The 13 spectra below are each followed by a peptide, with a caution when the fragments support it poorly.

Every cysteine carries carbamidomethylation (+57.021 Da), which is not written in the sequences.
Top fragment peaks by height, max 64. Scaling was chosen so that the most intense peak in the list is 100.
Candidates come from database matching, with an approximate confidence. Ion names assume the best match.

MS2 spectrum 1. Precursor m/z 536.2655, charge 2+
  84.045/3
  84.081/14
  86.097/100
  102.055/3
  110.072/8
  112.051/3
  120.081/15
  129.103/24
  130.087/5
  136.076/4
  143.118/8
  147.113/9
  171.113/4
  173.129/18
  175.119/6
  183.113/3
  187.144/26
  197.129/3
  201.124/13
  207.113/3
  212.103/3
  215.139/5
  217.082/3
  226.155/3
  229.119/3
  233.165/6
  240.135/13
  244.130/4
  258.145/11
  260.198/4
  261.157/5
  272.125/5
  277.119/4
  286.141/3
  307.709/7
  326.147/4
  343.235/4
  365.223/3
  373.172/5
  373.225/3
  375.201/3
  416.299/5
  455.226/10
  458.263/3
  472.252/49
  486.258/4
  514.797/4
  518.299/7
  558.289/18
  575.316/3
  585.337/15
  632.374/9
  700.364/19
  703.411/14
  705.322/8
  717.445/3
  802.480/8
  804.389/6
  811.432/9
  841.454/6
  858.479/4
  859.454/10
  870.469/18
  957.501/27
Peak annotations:
m/z 147.113: y1
m/z 260.198: y2
m/z 258.145: b2
m/z 373.172: b3
m/z 129.103: y1-H2O
m/z 130.087: y1-NH3
m/z 518.299: y4-H2O
m/z 240.135: b2-H2O
m/z 84.045: imm(E-H2O)
m/z 84.081: imm(K-NH3)
m/z 86.097: imm(L/I)
m/z 102.055: imm(E)
m/z 120.081: imm(F)
m/z 136.076: imm(Y)
Interpretation: KEN[Deamidated]YFEIK (highly likely)
Measured neutral mass: 1070.516 Da

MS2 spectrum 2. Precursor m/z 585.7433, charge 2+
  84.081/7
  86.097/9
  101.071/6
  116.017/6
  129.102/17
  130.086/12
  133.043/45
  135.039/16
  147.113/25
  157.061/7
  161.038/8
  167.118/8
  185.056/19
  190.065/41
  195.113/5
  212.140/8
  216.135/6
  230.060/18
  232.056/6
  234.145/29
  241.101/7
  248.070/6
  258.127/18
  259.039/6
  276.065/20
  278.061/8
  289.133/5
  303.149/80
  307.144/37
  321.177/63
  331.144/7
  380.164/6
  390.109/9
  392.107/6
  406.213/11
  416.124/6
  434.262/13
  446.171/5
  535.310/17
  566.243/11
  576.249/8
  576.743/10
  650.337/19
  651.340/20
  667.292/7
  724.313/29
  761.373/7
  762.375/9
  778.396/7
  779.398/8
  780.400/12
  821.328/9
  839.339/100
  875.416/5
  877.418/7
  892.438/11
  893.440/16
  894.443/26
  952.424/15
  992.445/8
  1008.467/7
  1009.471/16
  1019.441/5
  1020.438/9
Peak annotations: nothing assigned
Interpretation: not identified
Measured neutral mass: 1169.472 Da

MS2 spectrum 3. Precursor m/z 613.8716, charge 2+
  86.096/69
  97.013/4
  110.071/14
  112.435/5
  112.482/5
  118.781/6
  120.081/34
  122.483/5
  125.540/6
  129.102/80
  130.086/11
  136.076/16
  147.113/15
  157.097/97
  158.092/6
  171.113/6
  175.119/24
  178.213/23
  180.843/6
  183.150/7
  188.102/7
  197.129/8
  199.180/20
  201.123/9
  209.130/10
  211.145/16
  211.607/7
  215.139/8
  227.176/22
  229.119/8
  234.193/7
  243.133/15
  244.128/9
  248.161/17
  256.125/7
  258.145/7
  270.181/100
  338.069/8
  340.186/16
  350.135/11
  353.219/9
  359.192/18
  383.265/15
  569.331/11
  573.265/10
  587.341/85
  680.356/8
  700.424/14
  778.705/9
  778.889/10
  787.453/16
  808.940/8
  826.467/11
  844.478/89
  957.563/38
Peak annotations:
m/z 175.119: y1
m/z 844.478: y7
m/z 957.563: y8
m/z 171.113: b1
m/z 270.181: b2
m/z 383.265: b3
m/z 569.331: b5
m/z 158.092: y1-NH3
m/z 826.467: y7-H2O
m/z 86.096: imm(L/I)
Interpretation: [Acetyl]-KVLDALKIER (highly likely)
Measured neutral mass: 1225.729 Da

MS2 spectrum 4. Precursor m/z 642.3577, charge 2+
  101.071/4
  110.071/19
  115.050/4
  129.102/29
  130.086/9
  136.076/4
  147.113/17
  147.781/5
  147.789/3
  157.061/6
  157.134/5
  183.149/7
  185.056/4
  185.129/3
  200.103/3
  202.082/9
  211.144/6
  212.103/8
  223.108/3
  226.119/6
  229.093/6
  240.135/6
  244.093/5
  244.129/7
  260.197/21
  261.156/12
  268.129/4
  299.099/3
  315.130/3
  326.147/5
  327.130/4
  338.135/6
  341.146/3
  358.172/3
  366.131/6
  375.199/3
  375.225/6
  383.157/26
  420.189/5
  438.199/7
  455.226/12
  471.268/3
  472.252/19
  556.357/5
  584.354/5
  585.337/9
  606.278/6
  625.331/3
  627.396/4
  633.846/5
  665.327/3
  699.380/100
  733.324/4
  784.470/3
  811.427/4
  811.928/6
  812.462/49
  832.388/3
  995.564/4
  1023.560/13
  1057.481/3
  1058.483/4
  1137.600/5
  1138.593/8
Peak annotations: nothing assigned
Interpretation: no confident match
Measured neutral mass: 1282.701 Da

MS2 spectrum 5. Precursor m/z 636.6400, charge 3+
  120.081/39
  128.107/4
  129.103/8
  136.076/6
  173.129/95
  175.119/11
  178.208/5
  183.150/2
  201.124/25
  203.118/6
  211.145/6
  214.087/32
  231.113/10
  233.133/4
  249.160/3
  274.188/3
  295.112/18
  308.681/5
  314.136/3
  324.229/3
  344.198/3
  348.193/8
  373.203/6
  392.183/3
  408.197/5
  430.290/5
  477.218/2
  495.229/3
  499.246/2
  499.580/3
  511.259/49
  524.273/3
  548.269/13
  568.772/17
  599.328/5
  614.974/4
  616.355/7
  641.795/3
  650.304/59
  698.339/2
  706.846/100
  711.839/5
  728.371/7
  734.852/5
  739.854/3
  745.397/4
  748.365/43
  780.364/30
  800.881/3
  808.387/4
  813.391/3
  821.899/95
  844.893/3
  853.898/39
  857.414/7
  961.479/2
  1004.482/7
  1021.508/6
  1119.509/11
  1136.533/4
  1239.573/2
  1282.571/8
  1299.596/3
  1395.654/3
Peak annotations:
m/z 175.119: y1
m/z 274.188: y2
m/z 430.290: y3
m/z 616.355: y5
m/z 308.681: y5++
m/z 745.397: y6
m/z 373.203: y6++
m/z 1021.508: y8
m/z 511.259: y8++
m/z 1136.533: y9
m/z 568.772: y9++
m/z 1299.596: y10
m/z 650.304: y10++
m/z 706.846: y11++
m/z 780.364: y12++
m/z 853.898: y13++
m/z 201.124: b2
m/z 348.193: b3
m/z 495.229: b4
m/z 599.328: y5-NH3
m/z 728.371: y6-NH3
m/z 857.414: y7-NH3
m/z 1004.482: y8-NH3
m/z 1119.509: y9-NH3
m/z 1282.571: y10-NH3
m/z 641.795: y10-NH3++
m/z 1395.654: y11-NH3
m/z 698.339: y11-NH3++
m/z 748.365: y12-CH4SO++
m/z 821.899: y13-CH4SO++
m/z 844.893: y13-H2O++
m/z 477.218: b4-H2O
m/z 173.129: a2
m/z 614.974: p-CH4SO+++
m/z 295.112: int FM[Oxidation]
m/z 392.183: int LYD
m/z 408.197: int IFM[Oxidation]
m/z 120.081: imm(F)
m/z 136.076: imm(Y)
Interpretation: SIFM[Oxidation]LYDFEEGERVR isolated at M+1 (almost certain)
Measured neutral mass: 1906.898 Da (M+1 peak)

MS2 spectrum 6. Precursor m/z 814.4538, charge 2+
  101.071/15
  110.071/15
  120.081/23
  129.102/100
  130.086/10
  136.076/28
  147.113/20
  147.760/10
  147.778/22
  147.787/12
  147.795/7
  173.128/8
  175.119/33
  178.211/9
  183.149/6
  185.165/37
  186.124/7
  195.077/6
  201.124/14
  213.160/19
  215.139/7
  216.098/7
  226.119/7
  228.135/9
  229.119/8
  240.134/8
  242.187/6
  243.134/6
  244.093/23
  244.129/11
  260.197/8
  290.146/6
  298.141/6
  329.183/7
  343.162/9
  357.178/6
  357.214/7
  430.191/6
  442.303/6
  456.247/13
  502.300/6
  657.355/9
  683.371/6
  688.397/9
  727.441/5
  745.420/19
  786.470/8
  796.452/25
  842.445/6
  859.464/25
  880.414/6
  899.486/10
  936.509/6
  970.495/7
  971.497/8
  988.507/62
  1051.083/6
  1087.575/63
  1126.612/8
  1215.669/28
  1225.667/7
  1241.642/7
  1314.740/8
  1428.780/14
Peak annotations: nothing assigned
Interpretation: none found
Measured neutral mass: 1626.893 Da

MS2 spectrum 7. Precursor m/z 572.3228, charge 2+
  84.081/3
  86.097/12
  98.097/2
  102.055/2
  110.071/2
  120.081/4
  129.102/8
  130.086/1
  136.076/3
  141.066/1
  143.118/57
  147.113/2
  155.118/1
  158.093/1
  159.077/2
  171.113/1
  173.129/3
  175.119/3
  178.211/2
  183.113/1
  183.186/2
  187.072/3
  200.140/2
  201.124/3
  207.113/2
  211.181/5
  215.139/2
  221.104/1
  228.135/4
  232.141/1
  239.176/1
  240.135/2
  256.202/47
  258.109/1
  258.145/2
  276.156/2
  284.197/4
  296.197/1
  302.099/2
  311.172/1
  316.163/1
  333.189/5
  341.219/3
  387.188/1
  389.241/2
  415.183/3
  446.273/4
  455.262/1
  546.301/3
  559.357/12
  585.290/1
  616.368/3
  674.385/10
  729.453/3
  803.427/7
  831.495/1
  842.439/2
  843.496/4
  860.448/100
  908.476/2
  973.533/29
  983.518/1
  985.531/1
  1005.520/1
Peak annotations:
m/z 147.113: y1
m/z 803.427: y7
m/z 973.533: y9
m/z 171.113: b1
m/z 228.135: b2
m/z 341.219: b3
m/z 455.262: b4
m/z 129.102: y1-H2O
m/z 130.086: y1-NH3
m/z 143.118: a1
m/z 200.140: a2
m/z 415.183: int DLEG
m/z 84.081: imm(K-NH3)
m/z 86.097: imm(L/I)
m/z 102.055: imm(E)
Interpretation: [Acetyl]-KGLNKDLEGK (highly likely) or [Acetyl]-KGLNKDLGEK (less likely)
The order of two neighbouring residues is in doubt.
Measured neutral mass: 1142.631 Da

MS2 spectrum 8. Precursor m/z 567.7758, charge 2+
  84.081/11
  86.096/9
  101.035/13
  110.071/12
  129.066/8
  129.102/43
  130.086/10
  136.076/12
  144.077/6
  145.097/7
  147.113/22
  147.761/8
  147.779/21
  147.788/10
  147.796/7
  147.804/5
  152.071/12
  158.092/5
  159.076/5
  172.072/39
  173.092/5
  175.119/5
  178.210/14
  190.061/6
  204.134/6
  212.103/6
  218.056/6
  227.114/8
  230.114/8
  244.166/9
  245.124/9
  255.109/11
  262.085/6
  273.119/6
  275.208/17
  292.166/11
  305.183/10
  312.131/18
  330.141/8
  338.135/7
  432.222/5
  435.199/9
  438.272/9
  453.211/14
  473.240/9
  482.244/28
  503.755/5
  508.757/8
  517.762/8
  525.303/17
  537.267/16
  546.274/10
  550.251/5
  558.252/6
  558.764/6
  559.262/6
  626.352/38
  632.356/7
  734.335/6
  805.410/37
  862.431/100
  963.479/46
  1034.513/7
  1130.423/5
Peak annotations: nothing assigned
Interpretation: not identified
Measured neutral mass: 1133.537 Da

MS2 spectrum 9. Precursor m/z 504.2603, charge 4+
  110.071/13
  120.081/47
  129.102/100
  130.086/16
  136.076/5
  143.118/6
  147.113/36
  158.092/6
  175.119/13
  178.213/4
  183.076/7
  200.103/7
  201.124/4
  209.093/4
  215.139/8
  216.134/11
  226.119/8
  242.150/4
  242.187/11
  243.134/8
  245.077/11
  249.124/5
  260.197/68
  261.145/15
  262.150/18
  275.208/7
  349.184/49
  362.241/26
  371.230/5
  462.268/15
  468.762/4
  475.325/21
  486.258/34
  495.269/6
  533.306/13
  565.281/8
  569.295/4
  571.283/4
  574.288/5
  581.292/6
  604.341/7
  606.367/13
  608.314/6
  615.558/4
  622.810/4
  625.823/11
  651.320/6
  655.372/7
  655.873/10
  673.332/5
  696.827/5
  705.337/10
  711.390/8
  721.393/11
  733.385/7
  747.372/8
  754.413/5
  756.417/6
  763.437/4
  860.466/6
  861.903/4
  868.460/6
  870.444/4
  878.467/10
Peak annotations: nothing assigned
Interpretation: unknown
Measured neutral mass: 2013.012 Da

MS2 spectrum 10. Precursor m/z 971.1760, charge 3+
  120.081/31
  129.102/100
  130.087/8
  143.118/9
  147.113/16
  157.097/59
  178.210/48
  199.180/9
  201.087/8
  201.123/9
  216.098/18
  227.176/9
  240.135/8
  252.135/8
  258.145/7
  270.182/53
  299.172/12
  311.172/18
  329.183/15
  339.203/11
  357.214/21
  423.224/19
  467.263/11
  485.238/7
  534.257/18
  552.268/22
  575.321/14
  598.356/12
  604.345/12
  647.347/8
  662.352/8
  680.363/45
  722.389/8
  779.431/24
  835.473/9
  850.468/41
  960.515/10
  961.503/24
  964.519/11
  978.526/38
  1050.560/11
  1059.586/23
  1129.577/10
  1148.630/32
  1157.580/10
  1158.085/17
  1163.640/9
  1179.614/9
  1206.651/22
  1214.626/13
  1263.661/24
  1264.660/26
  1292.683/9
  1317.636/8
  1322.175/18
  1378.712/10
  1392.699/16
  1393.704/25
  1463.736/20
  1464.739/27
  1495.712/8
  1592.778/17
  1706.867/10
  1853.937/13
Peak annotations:
m/z 147.113: y1
m/z 423.224: y3
m/z 552.268: y4
m/z 680.363: y5
m/z 779.431: y6
m/z 850.468: y7
m/z 978.526: y8
m/z 1148.630: y10
m/z 1263.661: y11
m/z 1392.699: y12
m/z 1463.736: y13
m/z 1592.778: y14
m/z 1157.580: y20++
m/z 1322.175: y23++
m/z 1378.712: y24++
m/z 1059.586: b9
m/z 1206.651: b10
m/z 129.102: y1-H2O
m/z 130.087: y1-NH3
m/z 258.145: y2-H2O
m/z 534.257: y4-H2O
m/z 662.352: y5-H2O
m/z 960.515: y8-H2O
m/z 961.503: y8-NH3
m/z 201.087: int EA
m/z 201.123: int LS
m/z 299.172: int GIQ
m/z 339.203: int VKE-H2O
m/z 357.214: int VKE
m/z 120.081: imm(F)
m/z 1158.085: y20++ isotope
m/z 1264.660: y11 isotope
m/z 1393.704: y12 isotope
m/z 1464.739: y13 isotope
Interpretation: [Acetyl]-ILSQ[Deamidated]LGFKEFLEAEDGIQAVKEFEK (highly likely)
Measured neutral mass: 2910.506 Da

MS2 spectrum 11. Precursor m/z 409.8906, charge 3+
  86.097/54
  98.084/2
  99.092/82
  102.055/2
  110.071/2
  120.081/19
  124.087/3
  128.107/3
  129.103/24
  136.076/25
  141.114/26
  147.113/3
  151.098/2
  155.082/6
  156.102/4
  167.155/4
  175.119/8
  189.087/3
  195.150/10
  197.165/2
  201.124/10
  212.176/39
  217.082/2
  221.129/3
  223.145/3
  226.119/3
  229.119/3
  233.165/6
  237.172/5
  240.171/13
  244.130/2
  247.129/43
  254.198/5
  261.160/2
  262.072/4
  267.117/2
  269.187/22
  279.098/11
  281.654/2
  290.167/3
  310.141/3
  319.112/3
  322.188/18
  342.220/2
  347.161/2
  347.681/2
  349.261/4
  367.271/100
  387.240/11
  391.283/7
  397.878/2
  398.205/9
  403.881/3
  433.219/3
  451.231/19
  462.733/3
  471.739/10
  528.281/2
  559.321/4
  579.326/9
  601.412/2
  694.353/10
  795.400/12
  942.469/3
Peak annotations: nothing assigned
Interpretation: unassigned
Measured neutral mass: 1226.650 Da

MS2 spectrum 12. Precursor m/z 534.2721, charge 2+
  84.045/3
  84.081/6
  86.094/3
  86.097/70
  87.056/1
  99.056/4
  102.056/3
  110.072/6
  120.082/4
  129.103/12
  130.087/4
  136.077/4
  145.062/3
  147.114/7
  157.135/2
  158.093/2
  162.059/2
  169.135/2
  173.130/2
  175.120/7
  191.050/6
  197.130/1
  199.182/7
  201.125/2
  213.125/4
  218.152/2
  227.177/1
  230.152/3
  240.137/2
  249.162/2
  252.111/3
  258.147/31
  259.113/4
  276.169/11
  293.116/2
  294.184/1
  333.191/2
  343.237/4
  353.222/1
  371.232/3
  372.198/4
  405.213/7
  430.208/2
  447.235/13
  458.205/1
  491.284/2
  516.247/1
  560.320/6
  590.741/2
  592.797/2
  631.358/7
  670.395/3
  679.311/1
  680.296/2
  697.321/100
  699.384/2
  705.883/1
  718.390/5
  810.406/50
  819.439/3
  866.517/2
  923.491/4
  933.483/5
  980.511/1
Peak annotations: nothing assigned
Interpretation: unidentified
Measured neutral mass: 1066.530 Da

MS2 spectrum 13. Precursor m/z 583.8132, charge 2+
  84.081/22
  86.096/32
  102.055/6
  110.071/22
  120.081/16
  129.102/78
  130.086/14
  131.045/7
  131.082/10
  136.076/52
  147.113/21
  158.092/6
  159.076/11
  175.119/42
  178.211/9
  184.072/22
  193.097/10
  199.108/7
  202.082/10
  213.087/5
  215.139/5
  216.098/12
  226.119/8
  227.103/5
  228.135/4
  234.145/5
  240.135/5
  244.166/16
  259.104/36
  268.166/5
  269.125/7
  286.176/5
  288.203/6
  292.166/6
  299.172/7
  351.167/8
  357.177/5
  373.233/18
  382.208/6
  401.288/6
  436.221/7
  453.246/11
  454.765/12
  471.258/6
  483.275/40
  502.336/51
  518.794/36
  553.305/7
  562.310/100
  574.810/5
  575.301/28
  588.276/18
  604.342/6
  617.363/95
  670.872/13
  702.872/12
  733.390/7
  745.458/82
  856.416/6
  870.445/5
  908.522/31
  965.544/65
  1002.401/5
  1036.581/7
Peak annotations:
m/z 175.119: y1
m/z 288.203: y2
m/z 401.288: y3
m/z 502.336: y4
m/z 617.363: y5
m/z 745.458: y6
m/z 373.233: y6++
m/z 908.522: y7
m/z 454.765: y7++
m/z 965.544: y8
m/z 483.275: y8++
m/z 1036.581: y9
m/z 518.794: y9++
m/z 158.092: y1-NH3
m/z 102.055: a1
m/z 215.139: int TL
m/z 292.166: int YK
m/z 84.081: imm(K-NH3)
m/z 86.096: imm(L/I)
m/z 136.076: imm(Y)
Interpretation: [Acetyl]-SAGYKDTLIR isolated at M+1 (almost certain)
Measured neutral mass: 1165.612 Da (M+1 peak)

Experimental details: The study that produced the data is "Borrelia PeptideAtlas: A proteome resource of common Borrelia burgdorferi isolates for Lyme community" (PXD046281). Taxon: Borreliella burgdorferi. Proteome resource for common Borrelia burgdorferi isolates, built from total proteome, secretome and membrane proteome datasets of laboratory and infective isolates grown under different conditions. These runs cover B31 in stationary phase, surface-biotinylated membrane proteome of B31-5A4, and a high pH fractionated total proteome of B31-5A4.